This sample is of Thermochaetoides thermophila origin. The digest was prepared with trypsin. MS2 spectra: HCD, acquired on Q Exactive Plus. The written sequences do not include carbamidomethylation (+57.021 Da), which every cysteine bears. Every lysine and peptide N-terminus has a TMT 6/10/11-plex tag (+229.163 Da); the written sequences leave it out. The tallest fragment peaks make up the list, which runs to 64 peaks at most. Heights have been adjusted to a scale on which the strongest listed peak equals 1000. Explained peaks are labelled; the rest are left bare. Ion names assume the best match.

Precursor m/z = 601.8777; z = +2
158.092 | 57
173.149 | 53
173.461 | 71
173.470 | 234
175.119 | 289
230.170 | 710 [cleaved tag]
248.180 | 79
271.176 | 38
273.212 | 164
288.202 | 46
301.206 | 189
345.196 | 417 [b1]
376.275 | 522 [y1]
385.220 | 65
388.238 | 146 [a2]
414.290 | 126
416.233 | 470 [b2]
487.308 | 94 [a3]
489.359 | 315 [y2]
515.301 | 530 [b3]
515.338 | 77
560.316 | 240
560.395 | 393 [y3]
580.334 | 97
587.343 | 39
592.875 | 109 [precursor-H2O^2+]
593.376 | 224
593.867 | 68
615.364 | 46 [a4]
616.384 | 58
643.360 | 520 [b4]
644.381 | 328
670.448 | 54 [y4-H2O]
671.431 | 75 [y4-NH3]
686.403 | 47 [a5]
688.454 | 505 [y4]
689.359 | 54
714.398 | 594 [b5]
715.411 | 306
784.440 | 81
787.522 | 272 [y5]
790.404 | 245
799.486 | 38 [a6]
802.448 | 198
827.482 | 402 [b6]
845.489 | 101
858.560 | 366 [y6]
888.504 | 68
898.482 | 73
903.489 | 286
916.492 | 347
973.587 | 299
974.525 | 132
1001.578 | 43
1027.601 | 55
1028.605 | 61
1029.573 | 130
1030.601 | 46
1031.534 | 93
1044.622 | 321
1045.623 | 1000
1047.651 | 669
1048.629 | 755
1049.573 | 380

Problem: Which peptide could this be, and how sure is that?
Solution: DAVQAIK
Posterior probability: 99%
Likely co-fragmented peptide: ALTEASNLR (2+, m/z 602.35): y1 175.119, y2 288.202, b2 414.290, b3 515.338, y5 560.316, b4 644.381, y6 689.359, y7 790.404, b6 802.448, y8 903.489, b7 916.492, b8 1029.573